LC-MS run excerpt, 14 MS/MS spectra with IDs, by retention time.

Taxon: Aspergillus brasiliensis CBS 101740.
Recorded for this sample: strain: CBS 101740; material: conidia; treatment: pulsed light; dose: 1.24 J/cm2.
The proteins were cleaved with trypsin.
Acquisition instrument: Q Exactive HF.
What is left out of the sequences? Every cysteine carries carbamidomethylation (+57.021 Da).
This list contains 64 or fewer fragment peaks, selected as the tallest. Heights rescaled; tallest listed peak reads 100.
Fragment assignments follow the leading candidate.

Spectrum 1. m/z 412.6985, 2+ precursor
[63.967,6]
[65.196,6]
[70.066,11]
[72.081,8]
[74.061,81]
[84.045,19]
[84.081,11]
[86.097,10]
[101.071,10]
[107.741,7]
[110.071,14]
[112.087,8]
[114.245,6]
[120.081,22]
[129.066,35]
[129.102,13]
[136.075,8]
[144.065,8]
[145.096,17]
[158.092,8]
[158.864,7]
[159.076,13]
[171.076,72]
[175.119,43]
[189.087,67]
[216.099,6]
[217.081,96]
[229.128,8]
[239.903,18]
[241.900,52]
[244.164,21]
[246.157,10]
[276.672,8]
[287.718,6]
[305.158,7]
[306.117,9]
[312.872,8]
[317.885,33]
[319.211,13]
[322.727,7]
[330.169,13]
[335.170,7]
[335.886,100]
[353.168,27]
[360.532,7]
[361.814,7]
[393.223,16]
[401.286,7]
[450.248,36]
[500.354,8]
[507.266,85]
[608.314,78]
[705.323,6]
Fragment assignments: y1+ +R (175.119), y2+ +A (246.157), y3+ +F (393.223), y4+ +G (450.248), y5+ +G (507.266), y6+ +T (608.314), b2+ +TD (217.081), y1-NH3+ (158.092), y2-NH3+ (229.128), y7-H2O+ (705.323), y7-H2O++ (353.168), a1+ (74.061), a2+ (189.087), int. TG (159.076), int. TGG (216.099), immonium R-NH3 (112.087), immonium F (120.081)
Top candidate: TDTGGFAR
Est. probability: 99%
Molecular formula: C34H53N11O13 | Error: +0.0 ppm | Bonds covered: 6 of 7 | Order not shown by the fragments: T1-D2

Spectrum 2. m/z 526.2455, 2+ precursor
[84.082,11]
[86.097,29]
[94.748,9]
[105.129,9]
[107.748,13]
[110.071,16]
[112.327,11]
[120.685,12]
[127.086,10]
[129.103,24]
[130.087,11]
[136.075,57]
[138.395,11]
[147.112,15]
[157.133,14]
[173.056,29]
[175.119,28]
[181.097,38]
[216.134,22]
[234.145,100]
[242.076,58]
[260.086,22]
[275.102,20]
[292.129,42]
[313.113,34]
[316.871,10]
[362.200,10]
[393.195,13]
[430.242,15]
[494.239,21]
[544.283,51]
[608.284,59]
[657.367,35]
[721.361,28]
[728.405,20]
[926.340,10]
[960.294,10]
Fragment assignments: y1+ +R (175.119), y3+ +M(ox)A (393.195), y4+ +T (494.239), y5+ +N (608.284), y6+ +L (721.361), b2+ +DG (173.056), b3+ +S (260.086), y4-CH4SO+ (430.242), y5-CH4SO+ (544.283), y6-CH4SO+ (657.367), y7-CH4SO+ (728.405), b3-H2O+ (242.076), b4-H2O+ (313.113), immonium L/I (86.097)
Top candidate: DGSALNTM(ox)AR
Est. probability: 99%
Molecular formula: C40H70N14O17S | Error: +0.0 ppm | Bonds covered: 7 of 9 | Order not shown by the fragments: D1-G2, M8-A9

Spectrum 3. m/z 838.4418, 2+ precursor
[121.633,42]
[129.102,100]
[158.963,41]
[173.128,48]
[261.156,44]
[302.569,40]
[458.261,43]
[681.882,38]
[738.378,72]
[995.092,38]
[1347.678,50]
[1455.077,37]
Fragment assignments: y2+ +NK (261.156), y11+ (1347.678), y12++ +K (738.378), b4+ (458.261), y1-H2O+ (129.102), a2+ (173.128)
Top candidate: TVKESKIEEEELNK
Est. probability: 90%
Molecular formula: C71H122N18O28 | Error: +0.9 ppm | Bonds covered: 4 of 13 | Order not shown by the fragments: T1-V2, S5-L12, N13-K14

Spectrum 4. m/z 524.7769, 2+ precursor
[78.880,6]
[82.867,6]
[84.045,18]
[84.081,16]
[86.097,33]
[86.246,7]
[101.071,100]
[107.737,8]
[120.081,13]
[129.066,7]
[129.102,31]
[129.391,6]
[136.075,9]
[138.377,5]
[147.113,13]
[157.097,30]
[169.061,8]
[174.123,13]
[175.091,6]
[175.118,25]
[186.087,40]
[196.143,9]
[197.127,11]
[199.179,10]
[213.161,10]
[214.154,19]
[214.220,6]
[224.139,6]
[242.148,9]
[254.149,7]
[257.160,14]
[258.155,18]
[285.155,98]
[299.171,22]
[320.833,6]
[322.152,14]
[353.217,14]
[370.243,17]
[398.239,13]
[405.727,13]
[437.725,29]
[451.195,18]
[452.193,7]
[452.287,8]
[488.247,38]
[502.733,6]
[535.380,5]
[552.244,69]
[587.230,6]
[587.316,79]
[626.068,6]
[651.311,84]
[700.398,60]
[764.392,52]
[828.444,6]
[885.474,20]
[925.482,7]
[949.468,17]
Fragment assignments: y1+ +R (175.118), y2+ +M(ox) (322.152), y3+ +E (451.195), y4+ +T (552.244), y5+ +V (651.311), y6+ +I (764.392), y8+ +GQ (949.468), b2+ +VG (157.097), b3+ +Q (285.155), b4+ +I (398.239), y2-CH4SO+ (258.155), y4-CH4SO+ (488.247), y5-CH4SO+ (587.316), y6-CH4SO+ (700.398), y7-H2O++ (437.725), y8-CH4SO+ (885.474), a2+ (129.102), a3+ (257.160), a4+ (370.243), int. GQ (186.087), int. IV (213.161), int. QI-CO (214.154), int. QI (242.148), int. GQI (299.171), immonium E-H2O (84.045), immonium L/I (86.097), immonium Q (101.071)
Top candidate: VGQIVTEM(ox)R
Est. probability: 99%
Molecular formula: C43H77N13O15S | Error: +0.9 ppm | Bonds covered: 8 of 8 | Order not shown by the fragments: none

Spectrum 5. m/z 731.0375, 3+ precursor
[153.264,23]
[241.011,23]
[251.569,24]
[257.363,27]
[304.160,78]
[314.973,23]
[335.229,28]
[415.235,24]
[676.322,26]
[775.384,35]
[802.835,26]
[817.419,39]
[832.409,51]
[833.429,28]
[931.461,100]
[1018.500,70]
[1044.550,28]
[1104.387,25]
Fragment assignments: y2+ +ER (304.160), y5+ +EKD (676.322), y6+ +V (775.384), y7+ +G (832.409), y9+ +SV (1018.500), b7+ (817.419), b8+ +N (931.461), b9+ +L (1044.550)
Top candidate: RPYTEGLNLESVGVEKDER
Est. probability: 90%
Molecular formula: C93H151N27O34 | Error: -0.5 ppm | Bonds covered: 8 of 18 | Order not shown by the fragments: R1-L7, S11-V12, E15-D17, E18-R19

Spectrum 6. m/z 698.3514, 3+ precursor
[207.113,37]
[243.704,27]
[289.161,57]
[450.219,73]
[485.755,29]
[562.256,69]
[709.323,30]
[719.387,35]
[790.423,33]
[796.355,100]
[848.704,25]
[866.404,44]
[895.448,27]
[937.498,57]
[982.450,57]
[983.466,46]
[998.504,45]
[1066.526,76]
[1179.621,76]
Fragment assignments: y2+ +NR (289.161), y5+ +SAD (562.256), y6+ +F (709.323), y7+ +S (796.355), y9+ +SV (982.450), b8++ (450.219), b9+ +V (998.504)
Top candidate: KFVGHTNDVLSVSFSADNR
Est. probability: 90%
Molecular formula: C91H141N27O30 | Error: -0.7 ppm | Bonds covered: 7 of 18 | Order not shown by the fragments: K1-D8, S11-V12, S15-D17, N18-R19

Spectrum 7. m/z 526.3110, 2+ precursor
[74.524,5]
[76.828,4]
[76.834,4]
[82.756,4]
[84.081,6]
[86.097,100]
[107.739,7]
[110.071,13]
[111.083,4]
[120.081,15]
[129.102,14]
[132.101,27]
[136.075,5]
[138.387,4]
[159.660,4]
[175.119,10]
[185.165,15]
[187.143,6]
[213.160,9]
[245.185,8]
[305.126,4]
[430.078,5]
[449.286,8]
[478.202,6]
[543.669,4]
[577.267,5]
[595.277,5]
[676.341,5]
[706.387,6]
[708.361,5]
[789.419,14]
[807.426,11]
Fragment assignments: y1+ +L (132.101), y2+ +L (245.185), b2+ +IV (213.160), b4+ +VH (449.286), b6+ +QE (706.387), b7+ +T (807.426), b7-H2O+ (789.419), a2+ (185.165), immonium L/I (86.097), immonium H (110.071)
Top candidate: IVVHQETLL
Est. probability: 99%
Molecular formula: C48H82N12O14 | Error: +0.1 ppm | Bonds covered: 5 of 8 | Order not shown by the fragments: I1-V2, V3-H4, Q5-E6

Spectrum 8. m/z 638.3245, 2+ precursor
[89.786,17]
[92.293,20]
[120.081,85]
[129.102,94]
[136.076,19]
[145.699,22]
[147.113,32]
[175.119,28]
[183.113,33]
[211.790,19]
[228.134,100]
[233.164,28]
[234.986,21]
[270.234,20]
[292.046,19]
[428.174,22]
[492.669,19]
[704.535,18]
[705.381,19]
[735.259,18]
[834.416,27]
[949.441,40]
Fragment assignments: y1+ +K (147.113), y7+ (705.381), y8+ +E (834.416), y9+ +D (949.441), b2+ +LN (228.134), y1-H2O+ (129.102)
Top candidate: LNVDEAIDTASK
Est. probability: 90%
Molecular formula: C53H90N14O22 | Error: -0.8 ppm | Bonds covered: 5 of 11 | Order not shown by the fragments: L1-N2, A6-S11

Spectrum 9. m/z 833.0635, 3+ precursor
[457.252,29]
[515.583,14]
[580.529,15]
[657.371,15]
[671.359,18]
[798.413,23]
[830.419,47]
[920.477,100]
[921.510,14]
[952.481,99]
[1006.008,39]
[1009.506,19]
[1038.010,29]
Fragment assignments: y7+ (657.371), y14++ (671.359), y17++ +GNF (830.419), y19++ +PF (952.481), y20++ +N (1009.506), y21++ +G (1038.010)
Top candidate: TSSM(ox)GNPFGNFGRPGM(ox)GIGAPGISR
Est. probability: 90%
Molecular formula: C105H165N33O34S2 | Error: +1.9 ppm | Bonds covered: 6 of 24 | Order not shown by the fragments: T1-M4, P7-F8, G9-F11, G12-I18, G19-R25

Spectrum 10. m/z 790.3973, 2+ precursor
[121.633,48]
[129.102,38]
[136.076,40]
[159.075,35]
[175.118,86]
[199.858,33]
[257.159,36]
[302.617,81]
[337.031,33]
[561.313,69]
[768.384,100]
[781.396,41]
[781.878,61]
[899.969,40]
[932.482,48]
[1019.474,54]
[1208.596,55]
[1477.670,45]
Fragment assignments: y1+ +R (175.118), y4+ +TWV (561.313), y7+ +ELE (932.482), y9+ +FE (1208.596), b2+ +TG (159.075), b9+ (1019.474), y2-NH3+ (257.159), precursor-H2O++ (781.396), precursor-NH3++ (781.878)
Top candidate: TGGRFEELETWVR
Est. probability: 90%
Molecular formula: C70H106N20O22 | Error: +0.6 ppm | Bonds covered: 5 of 12 | Order not shown by the fragments: T1-G2, G3-R4, F5-E6, E7-E9, T10-V12

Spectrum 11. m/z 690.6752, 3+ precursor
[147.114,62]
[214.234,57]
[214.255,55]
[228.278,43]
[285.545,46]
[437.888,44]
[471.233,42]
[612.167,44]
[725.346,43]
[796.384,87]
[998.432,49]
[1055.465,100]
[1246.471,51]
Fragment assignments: y1+ +K (147.114), y6+ (725.346), y7+ +A (796.384), y10+ +GSD (1055.465)
Top candidate: GLNQVFTALAGSDANETAYK
Est. probability: 90%
Molecular formula: C90H140N24O32 | Error: -1.3 ppm | Bonds covered: 4 of 19 | Order not shown by the fragments: G1-A10, G11-D13, N15-Y19

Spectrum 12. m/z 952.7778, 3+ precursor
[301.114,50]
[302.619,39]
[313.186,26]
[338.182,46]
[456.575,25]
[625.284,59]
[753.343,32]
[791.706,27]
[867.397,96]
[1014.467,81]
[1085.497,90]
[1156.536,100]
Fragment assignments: y2+ +YR (338.182), y5+ +SAE (625.284), y6+ +Q (753.343), y7+ +N (867.397), y8+ +F (1014.467), y9+ +A (1085.497), y10+ +A (1156.536), b3+ +AND (301.114)
Top candidate: ANDVELELVQTESNSAAAFNQSAEYR
Est. probability: 90%
Molecular formula: C120H186N34O47 | Error: -3.3 ppm | Bonds covered: 8 of 25 | Order not shown by the fragments: A1-D3, V4-A16, S22-E24, Y25-R26

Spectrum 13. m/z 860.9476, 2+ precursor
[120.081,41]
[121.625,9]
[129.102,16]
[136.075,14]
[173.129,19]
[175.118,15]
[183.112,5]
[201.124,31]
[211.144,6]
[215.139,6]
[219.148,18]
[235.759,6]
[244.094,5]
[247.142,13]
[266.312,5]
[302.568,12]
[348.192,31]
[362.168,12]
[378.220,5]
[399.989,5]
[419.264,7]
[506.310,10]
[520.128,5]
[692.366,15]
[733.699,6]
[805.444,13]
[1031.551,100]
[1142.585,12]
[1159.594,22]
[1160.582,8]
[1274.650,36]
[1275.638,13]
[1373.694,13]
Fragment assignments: y1+ +R (175.118), y4+ +AFI (506.310), y6+ +GE (692.366), y7+ +L (805.444), y9+ +PE (1031.551), y10+ +Q (1159.594), y11+ +D (1274.650), y12+ +V (1373.694), b2+ +SI (201.124), b3+ +F (348.192), y10-NH3+ (1142.585), b2-H2O+ (183.112), a2+ (173.129), int. FV-CO (219.148), int. DQ (244.094), int. FV (247.142), int. FVD (362.168), immonium F (120.081)
Top candidate: SIFVDQPELGEAFIR
Est. probability: 99%
Molecular formula: C79H121N19O24 | Error: -1.5 ppm | Bonds covered: 9 of 14 | Order not shown by the fragments: S1-I2, P7-E8, G10-E11, A12-I14

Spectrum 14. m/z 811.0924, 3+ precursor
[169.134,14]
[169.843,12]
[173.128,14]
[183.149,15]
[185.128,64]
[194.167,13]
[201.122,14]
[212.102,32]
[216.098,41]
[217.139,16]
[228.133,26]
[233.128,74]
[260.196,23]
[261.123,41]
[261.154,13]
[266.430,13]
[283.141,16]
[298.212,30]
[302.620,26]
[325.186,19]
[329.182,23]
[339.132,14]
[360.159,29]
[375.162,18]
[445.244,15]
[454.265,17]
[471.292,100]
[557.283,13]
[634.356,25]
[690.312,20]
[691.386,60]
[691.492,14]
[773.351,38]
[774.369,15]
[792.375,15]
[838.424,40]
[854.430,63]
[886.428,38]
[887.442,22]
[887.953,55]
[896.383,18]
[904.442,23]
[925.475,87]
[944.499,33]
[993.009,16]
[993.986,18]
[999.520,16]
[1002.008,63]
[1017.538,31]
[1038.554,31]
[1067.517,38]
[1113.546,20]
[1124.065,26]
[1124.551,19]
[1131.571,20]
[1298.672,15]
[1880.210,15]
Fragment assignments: y15++ (838.424), y16++ +V (887.953), y17++ +L (944.499), y18++ +D (1002.008), y19++ +M (1067.517), y20++ +L (1124.065), b2+ +LA (185.128), b3+ +L (298.212), b9+ (999.520), y18-H2O++ (993.009), int. LMD (360.159)
Top candidate: LALMDLVENRPGLIFNGQDTSK
Est. probability: 90%
Molecular formula: C106H175N29O34S | Error: -1.0 ppm | Bonds covered: 7 of 21 | Order not shown by the fragments: L1-A2, E8-N9, R10-K22